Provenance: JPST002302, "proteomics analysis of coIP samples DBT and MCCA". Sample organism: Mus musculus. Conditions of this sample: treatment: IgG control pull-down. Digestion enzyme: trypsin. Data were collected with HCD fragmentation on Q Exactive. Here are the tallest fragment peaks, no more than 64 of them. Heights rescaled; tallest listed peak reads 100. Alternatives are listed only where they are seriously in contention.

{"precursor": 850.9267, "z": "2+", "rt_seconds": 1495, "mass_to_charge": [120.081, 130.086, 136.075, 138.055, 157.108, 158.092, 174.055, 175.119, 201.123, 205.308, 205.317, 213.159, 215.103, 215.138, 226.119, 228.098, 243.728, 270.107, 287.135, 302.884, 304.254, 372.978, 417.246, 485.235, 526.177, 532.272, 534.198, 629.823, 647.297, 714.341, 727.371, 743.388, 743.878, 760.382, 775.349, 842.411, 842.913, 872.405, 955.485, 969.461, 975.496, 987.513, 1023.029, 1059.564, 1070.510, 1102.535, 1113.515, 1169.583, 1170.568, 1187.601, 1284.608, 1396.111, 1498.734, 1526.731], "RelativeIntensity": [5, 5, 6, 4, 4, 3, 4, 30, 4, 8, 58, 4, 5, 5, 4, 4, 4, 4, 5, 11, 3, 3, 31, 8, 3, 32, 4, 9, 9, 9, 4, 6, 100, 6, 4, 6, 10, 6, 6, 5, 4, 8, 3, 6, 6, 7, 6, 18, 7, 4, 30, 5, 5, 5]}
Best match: VDVERDNLIDDLQ[+0.9840]R (confidence 99%)
Mods: deamidation on Q13 | Molecular formula: C70H117N21O28 | Explained intensity: 60% | Bonds covered: 9 of 13 | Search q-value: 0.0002 | From protein: Desmin (Des, P31001) | Residues: 175-188 | Protein's organism: Mus musculus | Neutral mass: 1699.839 Da
Matched peaks: 175.119 (y(1)+), 417.246 (y(3)+), 532.272 (y(4)+), 647.297 (y(5)+), 760.382 (y(6)+), 987.513 (y(8)+), 1102.535 (y(9)+), 629.823 (y(10)++), 743.878 (y(12)++), 215.103 (b(2)+), 714.341 (b(6)+), 1169.583 (b(10)+), 1284.608 (b(11)+), 1526.731 (b(13)+), 157.108 (y(1)-H2O+), 158.092 (y(1)-NH3+), 287.135 (y(2)-NH3+), 1498.734 (a(13)+), 842.411 (prec-NH3++), 842.913 (prec-NH3++ iso1)